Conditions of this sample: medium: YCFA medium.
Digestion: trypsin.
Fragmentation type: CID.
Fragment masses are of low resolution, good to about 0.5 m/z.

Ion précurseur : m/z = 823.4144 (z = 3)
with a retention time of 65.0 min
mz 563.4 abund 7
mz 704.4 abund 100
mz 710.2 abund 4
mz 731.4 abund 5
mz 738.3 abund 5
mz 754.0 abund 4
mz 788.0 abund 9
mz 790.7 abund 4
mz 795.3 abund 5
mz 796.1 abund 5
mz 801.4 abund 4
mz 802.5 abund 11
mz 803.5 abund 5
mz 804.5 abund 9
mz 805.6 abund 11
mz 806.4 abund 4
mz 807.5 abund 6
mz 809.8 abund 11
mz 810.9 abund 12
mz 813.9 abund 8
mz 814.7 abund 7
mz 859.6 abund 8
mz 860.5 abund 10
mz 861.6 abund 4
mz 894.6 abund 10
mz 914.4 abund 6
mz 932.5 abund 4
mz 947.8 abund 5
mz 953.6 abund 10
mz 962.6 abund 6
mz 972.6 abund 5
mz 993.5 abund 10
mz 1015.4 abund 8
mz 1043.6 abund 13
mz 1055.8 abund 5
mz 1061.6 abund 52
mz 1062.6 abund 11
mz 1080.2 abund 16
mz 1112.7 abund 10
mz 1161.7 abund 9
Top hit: EGLKEYELVPGM(+15.99)IVSDEPGVYK
Match probability: 0.90
Molecular formula: C111H174N24O37S
Monoisotopic mass: 2467.2192 Da
Matched intensity: 63%
Bonds covered: 9 of 21
Observed mass: 2467.221 Da
Order not shown by the fragments: E1-E7, P10-I13, D16-E17, P18-V20
Peak identities: 563.4 y5 | 807.5 y7 | 894.6 y8 | 993.5 y9 | 704.4 y13^2 | 754.0 y14^2 | 810.9 y15^2 | 962.6 b8 | 1061.6 b9 | 788.0 b14^2 | 953.6 b17^2 | 1080.2 b20^2 | 1161.7 b21^2 | 1043.6 b9-H2O | 1062.6 b9 M+1